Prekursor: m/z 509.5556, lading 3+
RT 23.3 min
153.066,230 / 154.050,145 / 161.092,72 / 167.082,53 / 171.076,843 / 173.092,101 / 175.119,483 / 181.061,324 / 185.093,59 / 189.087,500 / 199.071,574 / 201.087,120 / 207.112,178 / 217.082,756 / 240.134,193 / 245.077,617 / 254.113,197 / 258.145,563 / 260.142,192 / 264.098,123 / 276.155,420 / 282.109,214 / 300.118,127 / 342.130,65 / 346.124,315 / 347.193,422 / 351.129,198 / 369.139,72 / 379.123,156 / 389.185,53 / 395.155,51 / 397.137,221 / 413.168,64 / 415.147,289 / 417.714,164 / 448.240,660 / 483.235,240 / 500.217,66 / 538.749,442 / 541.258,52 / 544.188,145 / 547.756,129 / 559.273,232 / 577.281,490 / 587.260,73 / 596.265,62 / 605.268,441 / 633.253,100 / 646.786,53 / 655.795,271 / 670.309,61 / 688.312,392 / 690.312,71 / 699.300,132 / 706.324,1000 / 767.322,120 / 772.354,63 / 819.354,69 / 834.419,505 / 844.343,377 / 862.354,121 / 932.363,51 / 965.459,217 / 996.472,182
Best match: ESTDEMKEETAEK (almost certain)
Modifications: none
Molecular formula: C60H99N15O29S
Monoisotopic mass: 1525.6454 Da
Fragment assignments: 276.155 y2, 347.193 y3, 448.240 y4, 577.281 y5, 706.324 y6, 834.419 y7, 417.714 y7 2+, 965.459 y8, 483.235 y8 2+, 547.756 y9 2+, 605.268 y10 2+, 655.795 y11 2+, 217.082 b2, 258.145 y2-H2O, 559.273 y5-H2O, 688.312 y6-H2O, 538.749 y9-H2O 2+, 596.265 y10-H2O 2+, 646.786 y11-H2O 2+, 199.071 b2-H2O, 300.118 b3-H2O, 415.147 b4-H2O, 544.188 b5-H2O, 932.363 b8-H2O, 189.087 a2, 173.092 internal TA, 201.087 internal AE, 245.077 internal DE, 260.142 internal MK, 346.124 internal TDE, 389.185 internal EMK

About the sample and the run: Digestion enzyme: trypsin. Mass spectrometer used: Q Exactive.